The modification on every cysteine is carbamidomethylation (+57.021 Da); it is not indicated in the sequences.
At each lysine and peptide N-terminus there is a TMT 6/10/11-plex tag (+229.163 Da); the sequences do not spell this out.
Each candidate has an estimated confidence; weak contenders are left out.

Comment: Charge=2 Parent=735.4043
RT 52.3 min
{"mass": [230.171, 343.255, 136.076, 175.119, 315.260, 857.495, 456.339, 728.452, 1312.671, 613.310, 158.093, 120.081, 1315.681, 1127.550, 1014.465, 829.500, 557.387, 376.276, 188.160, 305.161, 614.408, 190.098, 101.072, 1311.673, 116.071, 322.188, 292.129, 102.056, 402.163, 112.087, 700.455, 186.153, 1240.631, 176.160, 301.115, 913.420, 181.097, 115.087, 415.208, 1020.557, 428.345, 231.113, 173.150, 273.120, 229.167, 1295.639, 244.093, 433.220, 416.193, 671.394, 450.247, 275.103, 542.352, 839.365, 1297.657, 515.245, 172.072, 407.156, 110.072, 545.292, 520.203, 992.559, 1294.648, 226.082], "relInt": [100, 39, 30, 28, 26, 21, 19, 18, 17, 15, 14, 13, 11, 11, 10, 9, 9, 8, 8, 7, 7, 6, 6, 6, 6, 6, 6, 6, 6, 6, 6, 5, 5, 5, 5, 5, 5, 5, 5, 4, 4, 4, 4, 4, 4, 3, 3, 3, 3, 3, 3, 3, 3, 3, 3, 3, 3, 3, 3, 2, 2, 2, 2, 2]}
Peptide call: LITGNEYQFR, probability 0.99
Formula: C64[13C]4H105N16[15N]O19 | Theoretical neutral mass: 1468.7877 Da | Error: +4.3 ppm | Bonds covered: 9 of 9 | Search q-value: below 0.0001 | Residues whose order the peaks leave open: none
Explained peaks:
y(1)	175.119
y(2)	322.188
y(3)	450.247
y(4)	613.310
y(7)	913.420
y(8)	1014.465
y(9)	1127.550
b(1)	343.255
b(2)	456.339
b(3)	557.387
b(4)	614.408
b(5)	728.452
b(6)	857.495
b(7)	1020.557
y(1)-17	158.093
y(2)-17	305.161
y(3)-17	433.220
y(6)-17	839.365
a(1)	315.260
a(2)	428.345
a(5)	700.455
a(6)	829.500
a(7)	992.559
int(GN)	172.072
int(NE-18)	226.082
int(NE)	244.093
int(TGN)	273.120
int(YQ)	292.129
int(GNE)	301.115
int(TGNE)	402.163
int(NEY)	407.156
imm. Q	101.072
imm. E	102.056
imm. R-17	112.087
imm. F	120.081
imm. Y	136.076
intact tag	230.171

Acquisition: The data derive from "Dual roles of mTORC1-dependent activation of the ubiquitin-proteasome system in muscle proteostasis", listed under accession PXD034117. Sample: Mus musculus. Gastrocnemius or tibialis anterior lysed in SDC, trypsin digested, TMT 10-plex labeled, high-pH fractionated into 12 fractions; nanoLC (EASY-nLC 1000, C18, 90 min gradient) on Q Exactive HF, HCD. Conditions of this sample: material: skeletal muscle. The digesting enzyme was trypsin. Instrument = Q Exactive HF.